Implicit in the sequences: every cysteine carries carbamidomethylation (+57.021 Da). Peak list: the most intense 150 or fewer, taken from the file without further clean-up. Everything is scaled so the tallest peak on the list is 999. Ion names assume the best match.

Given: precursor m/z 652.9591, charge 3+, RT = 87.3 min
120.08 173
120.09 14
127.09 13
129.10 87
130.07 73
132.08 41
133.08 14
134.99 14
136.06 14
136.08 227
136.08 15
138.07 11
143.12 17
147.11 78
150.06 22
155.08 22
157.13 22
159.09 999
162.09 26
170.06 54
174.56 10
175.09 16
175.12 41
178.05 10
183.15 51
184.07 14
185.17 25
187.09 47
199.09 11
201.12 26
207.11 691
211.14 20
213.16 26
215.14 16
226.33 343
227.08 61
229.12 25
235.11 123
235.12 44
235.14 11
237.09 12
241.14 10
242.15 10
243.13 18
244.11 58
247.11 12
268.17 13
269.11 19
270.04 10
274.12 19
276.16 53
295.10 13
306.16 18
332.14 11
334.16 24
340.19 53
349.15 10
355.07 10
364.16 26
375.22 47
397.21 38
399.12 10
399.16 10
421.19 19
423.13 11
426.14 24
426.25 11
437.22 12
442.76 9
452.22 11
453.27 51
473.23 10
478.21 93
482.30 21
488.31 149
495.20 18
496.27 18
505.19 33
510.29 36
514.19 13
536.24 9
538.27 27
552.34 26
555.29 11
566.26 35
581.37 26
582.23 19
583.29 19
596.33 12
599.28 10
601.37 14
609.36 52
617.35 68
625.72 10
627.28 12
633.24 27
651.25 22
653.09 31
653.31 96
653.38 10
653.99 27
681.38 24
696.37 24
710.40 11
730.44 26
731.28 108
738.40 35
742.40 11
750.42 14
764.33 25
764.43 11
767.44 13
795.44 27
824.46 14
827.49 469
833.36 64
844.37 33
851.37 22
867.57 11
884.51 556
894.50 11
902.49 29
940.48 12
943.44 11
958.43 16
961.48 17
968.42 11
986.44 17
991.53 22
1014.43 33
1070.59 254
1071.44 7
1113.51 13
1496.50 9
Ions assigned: 136.08 = imm. Y, 150.06 = y1, 159.09 = imm. W, 235.12 = b2, 237.09 = y2, 340.19 = int LPE, 364.16 = int PEH, 399.16 = int PWD, 495.20 = int PEHM, 505.19 = y4, 514.19 = int PWDD, 582.23 = int PEHMS, 627.28 = int PWDDI, 633.24 = b5-H2O, 651.25 = b5, 731.28 = y6, 764.33 = b6, 833.36 = b7-H2O, 844.37 = y7, 851.37 = b7, 943.44 = y8, 986.44 = a8, 1014.43 = b8, 1113.51 = b9
Leading candidate: HPWDDISYVLPEHMSM (confident, 99%)
Precursor error: +0.4 ppm; Intensity explained: 26%; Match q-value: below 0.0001; Organism: Rattus norvegicus; Neutral mass: 1955.855 Da
Apparently also in the isolation window: SFWGPLELVEK (2+, m/z 652.85): 147.11 = y1, 235.11 = b2, 276.16 = y2, 375.22 = y3, 421.19 = b3, 478.21 = b4, 488.31 = y4, 617.35 = y5, 730.44 = y6, 827.49 = y7, 884.51 = y8, 1070.59 = y9

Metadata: Organism(s): Rattus norvegicus. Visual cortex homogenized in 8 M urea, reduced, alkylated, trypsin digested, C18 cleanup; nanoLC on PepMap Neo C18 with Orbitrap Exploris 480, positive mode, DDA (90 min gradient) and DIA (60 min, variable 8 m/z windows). Proteins were cut into peptides with trypsin. What were the spectra measured on? Orbitrap Exploris 480.